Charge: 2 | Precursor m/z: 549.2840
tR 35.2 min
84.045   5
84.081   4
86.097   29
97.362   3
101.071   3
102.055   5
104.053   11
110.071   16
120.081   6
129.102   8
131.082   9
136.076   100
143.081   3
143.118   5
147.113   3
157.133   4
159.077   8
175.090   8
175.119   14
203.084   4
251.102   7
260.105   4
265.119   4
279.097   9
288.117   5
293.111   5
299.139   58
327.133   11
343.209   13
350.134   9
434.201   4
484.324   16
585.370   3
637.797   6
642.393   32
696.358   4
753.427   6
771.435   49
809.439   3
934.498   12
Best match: YYEGTPVIR
Conf.: 99%
Alternative assignments: none in contention
Modified residues: none | Chemical formula: C51H76N12O15 | Calculated monoisotopic mass: 1096.5553 Da | Backbone bonds with an ion: 6 of 8 | From protein: Small ribosomal subunit protein uS8 (rpsH, A1B041) | Measured neutral mass: 1096.553 Da | Residues whose order the peaks leave open: P6-I8
Fragment annotation: immonium E-H2O 84.045, immonium L/I 86.097, immonium E 102.055, internal-GT-CO 131.082, immonium Y 136.076, internal-GT 159.077, y1+ 175.119, internal-YE-CO 265.119, internal-EGT 288.117, internal-YE 293.111, a2+ 299.139, b2+ 327.133, internal-YEG 350.134, y4+ 484.324, y5+ 585.370, y6+ 642.393, y7-H2O+ 753.427, y7+ 771.435, y8+ 934.498

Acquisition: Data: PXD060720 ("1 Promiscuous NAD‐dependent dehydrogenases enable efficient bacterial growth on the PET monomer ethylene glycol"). Sample origin: Paracoccus denitrificans SD1. The study asks which enzymes let Paracoccus denitrificans grow on the PET monomer ethylene glycol. Label-free whole-cell proteomics compared cells grown on ethylene glycol with cells grown on glyoxylate, and also profiled laboratory-evolved strains grown on ethylene glycol. Experimental condition: material: cells. Cleavage enzyme: trypsin. Instrument: Orbitrap Exploris 480, HCD.